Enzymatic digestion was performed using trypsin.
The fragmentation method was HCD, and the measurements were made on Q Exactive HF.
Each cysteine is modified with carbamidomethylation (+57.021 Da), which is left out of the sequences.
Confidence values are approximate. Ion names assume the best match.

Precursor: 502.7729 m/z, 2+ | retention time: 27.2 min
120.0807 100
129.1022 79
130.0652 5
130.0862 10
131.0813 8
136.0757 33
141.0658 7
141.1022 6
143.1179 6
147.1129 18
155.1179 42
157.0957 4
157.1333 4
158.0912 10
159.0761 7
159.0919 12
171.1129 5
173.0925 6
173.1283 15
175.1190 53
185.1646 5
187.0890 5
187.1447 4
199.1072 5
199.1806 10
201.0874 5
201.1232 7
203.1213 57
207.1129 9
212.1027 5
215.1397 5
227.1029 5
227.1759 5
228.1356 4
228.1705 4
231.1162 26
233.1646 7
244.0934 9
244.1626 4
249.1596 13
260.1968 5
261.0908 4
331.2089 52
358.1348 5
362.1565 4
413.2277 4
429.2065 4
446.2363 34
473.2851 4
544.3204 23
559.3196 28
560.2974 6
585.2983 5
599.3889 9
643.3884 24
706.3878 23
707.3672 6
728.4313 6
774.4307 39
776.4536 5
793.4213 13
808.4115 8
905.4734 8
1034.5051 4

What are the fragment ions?
175.12 → y1 +R
473.29 → y4 +NLA
544.32 → y5 +A
643.39 → y6 +V
774.43 → y7 +M
905.47 → y8 +M
231.12 → b2 +VM
362.16 → b3 +M
158.09 → y1-17
203.12 → a2

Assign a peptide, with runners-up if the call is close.
VMMVANLAR [near certain]

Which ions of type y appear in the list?
y1, y4, y5, y6, y7 and y8.

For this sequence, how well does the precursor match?
Calculated m/z 502.7726 implies an error of +0.6 ppm.

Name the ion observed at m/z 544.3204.
The peak at m/z 544.3204 belongs to y5, i.e. the last 5 residues (ANLAR), charge 1+.

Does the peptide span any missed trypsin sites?
The peptide contains none.